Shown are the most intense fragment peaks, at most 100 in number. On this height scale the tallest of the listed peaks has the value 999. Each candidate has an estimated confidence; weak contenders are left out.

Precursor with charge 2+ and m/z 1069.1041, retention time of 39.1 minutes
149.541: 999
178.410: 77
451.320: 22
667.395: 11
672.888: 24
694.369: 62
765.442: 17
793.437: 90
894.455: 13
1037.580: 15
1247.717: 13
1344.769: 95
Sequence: [+304.2071]-SSSQVPPILQETDK[+304.2071] (confidence 90%)
Mods: a TMTpro tag on the N-terminus and a TMTpro tag on K14 | Molecular formula: C81[13C]14H159N19[15N]4O31 | Monoisotopic mass: 2136.1923 Da | Precursor error: +0.6 ppm | Share of listed intensity explained: 24% | Source protein: Protein LYRIC (MTDH, Q86UE4) | Location: 532-545 | Neutral mass: 2136.194 Da
Marked peaks:
y1 451.320
y3 667.395
y9++ 672.888
b4 694.369
a5 765.442
b5 793.437
y6 1037.580
y8 1247.717
y9 1344.769

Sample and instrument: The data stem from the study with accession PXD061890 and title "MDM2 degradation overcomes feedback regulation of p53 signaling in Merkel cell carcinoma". The biological source of the sample is Homo sapiens. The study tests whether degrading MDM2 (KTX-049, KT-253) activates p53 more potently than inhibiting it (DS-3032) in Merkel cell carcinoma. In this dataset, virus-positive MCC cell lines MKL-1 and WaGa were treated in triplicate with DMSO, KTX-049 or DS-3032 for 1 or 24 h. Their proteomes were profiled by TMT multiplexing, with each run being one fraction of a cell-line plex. Enzyme used for proteolysis: trypsin. Spectra were acquired by HCD fragmentation; the instrument was Orbitrap Fusion Lumos.